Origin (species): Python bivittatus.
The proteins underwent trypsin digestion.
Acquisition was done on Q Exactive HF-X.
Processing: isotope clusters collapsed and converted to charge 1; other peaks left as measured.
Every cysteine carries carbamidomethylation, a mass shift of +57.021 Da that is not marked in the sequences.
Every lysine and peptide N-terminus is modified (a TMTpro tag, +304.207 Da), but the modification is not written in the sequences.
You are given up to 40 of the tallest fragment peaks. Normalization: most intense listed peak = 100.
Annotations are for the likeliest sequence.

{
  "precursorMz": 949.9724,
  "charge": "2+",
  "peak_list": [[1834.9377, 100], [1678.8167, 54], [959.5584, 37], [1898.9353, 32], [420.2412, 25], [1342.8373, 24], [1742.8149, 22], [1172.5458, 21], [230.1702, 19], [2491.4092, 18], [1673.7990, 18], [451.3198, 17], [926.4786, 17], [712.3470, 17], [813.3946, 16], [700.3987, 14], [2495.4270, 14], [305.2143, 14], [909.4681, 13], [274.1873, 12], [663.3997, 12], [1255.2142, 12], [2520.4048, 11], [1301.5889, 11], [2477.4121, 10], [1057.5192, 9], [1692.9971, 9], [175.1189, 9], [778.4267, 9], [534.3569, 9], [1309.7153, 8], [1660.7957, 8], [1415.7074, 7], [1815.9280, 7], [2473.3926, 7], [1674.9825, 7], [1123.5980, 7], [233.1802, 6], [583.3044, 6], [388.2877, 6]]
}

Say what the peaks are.
prec 1898.9353 | b1 420.2412 | b7 1172.5458 | y1 451.3198 | b5 926.4786 | b3 712.3470 | b4 813.3946 | tag ion 305.2143 | y5-CH4SO 909.4681 | y3-CH4SO 663.3997 | b8 1301.5889 | b6 1057.5192 | y4-CH4SO 778.4267 | y2-CH4SO 534.3569 | y9-CH4SO 1415.7074 | y7-CH4SO 1123.5980 | b2 583.3044

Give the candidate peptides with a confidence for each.
DYETLMDEM[Oxidation]K
Est. probability: 99%
Other possibilities: none

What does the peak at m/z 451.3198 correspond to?
m/z 451.3198 is labelled y1, which refers to the last residue (K), charge 1+.

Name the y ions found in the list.
y1.